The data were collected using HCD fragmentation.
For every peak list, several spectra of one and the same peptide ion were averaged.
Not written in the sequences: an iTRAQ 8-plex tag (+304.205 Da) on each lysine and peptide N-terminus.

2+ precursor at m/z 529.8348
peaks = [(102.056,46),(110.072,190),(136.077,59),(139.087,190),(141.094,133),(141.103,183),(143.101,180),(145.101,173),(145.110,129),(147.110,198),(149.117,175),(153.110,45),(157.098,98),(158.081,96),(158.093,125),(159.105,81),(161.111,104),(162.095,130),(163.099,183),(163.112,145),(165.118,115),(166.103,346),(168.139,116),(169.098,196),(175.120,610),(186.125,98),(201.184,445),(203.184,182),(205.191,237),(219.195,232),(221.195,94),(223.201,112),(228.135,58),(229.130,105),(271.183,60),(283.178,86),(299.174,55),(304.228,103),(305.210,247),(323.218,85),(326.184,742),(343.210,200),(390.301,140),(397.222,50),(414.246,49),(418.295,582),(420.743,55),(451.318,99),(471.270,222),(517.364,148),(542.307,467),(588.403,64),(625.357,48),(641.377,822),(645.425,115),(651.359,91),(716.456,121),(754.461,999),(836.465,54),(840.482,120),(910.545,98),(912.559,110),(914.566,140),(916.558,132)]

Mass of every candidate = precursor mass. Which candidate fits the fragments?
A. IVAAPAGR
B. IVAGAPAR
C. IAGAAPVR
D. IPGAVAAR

IVAGAPAR, listed as B. Matches (b and y ions) = 7 for A, 11 for B, 3 for C and 3 for D.

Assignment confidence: confident, 99%
Assignments: 158.093 y1-NH3, 175.120 y1, 228.135 internal VAG, 229.130 y2-NH3, 299.174 internal VAGA, 305.210 cleaved tag, 326.184 y3-NH3, 343.210 y3, 390.301 a1, 397.222 y4-NH3, 414.246 y4, 418.295 b1, 471.270 y5, 517.364 b2, 542.307 y6, 588.403 b3, 641.377 y7, 645.425 b4, 716.456 b5